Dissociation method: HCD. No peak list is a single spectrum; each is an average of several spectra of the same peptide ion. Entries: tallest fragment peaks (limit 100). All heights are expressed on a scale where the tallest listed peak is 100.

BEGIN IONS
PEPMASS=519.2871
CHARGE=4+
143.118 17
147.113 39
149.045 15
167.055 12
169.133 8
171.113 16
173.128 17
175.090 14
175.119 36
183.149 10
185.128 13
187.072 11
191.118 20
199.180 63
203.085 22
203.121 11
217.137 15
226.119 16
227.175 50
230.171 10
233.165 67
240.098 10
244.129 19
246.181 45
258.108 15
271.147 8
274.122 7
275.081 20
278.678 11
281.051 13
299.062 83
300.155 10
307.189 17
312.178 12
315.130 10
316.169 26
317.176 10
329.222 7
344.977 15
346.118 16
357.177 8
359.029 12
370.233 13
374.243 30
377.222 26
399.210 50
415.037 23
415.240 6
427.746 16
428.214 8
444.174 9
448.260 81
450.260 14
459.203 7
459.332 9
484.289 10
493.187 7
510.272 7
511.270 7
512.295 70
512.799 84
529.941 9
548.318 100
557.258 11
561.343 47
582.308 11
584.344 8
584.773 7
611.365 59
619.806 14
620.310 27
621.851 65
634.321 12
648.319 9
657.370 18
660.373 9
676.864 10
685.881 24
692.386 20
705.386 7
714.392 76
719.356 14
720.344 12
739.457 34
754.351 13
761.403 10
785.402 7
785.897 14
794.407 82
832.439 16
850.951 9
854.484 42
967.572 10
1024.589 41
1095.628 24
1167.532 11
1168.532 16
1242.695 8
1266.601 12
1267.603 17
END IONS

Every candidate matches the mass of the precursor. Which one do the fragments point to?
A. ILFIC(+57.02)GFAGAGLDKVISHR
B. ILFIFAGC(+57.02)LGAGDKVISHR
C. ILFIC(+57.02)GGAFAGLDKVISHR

ILFIC(+57.02)GGAFAGLDKVISHR, labeled C.

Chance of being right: 0.99
Fragment matches: 143.118 [internal GL-CO] | 171.113 [internal GL] | 175.119 [y1] | 199.180 [a2] | 227.175 [b2] | 244.129 [internal DK] | 274.122 [internal IC(+57.02)] | 275.081 [internal C(+57.02)GG] | 312.178 [y2] | 346.118 [internal C(+57.02)GGA] | 357.177 [internal AGLD] | 370.233 [y6++] | 374.243 [b3] | 399.210 [y3] | 427.746 [y7++] | 484.289 [y8++] | 512.295 [y4] | 512.799 [y9++] | 529.941 [y15+++] | 548.318 [y10++] | 611.365 [y5] | 621.851 [y11++] | 657.370 [y12++] | 685.881 [y13++] | 705.386 [y14-H2O++] | 714.392 [y14++] | 739.457 [y6] | 761.403 [b7] | 785.402 [y15-H2O++] | 785.897 [y15-NH3++] | 794.407 [y15++] | 832.439 [b8] | 850.951 [y16++] | 854.484 [y7] | 967.572 [y8] | 1024.589 [y9] | 1095.628 [y10] | 1242.695 [y11]